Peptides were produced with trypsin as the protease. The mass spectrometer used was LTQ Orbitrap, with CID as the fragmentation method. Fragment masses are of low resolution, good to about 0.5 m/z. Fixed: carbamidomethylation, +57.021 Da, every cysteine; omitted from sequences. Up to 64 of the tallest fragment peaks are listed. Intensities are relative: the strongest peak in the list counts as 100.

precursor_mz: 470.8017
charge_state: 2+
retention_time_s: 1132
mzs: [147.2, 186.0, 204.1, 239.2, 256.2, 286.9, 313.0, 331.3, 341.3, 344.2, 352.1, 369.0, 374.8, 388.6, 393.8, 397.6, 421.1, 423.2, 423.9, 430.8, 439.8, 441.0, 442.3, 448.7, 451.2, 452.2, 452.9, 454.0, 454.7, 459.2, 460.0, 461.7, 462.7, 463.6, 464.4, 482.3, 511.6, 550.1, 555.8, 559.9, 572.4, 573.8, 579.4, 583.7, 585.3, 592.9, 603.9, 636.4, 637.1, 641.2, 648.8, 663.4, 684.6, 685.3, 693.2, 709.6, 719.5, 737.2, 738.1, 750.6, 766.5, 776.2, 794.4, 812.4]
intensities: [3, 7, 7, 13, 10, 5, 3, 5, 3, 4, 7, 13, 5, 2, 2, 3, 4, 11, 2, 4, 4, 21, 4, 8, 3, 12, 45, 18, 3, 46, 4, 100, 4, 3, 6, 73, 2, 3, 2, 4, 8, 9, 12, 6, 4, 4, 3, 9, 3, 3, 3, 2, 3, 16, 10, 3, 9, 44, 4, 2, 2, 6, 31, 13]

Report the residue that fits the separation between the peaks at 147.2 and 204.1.
Measured gap 56.9 versus residue mass 57.0: a match to glycine (G).

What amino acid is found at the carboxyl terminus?
Residue: lysine (K).

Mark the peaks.
147.2: y1, 204.1: y2, 239.2: b2-NH3, 256.2: b2, 341.3: a3, 344.2: y4-H2O, 352.1: b3-NH3, 369.0: b3, 459.2: y5, 460.0: y5 isotope, 461.7: precursor-H2O++, 464.4: b4-H2O, 482.3: b4, 572.4: y6, 579.4: b5, 636.4: b6, 685.3: y7, 719.5: b7-H2O, 737.2: b7, 738.1: b7 isotope, 794.4: b8

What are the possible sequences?
VRLLPGTGK
Match confidence: 99%

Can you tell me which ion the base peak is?
The peak at m/z 461.7 comes from precursor-H2O++, that is, the whole peptide after loss of water.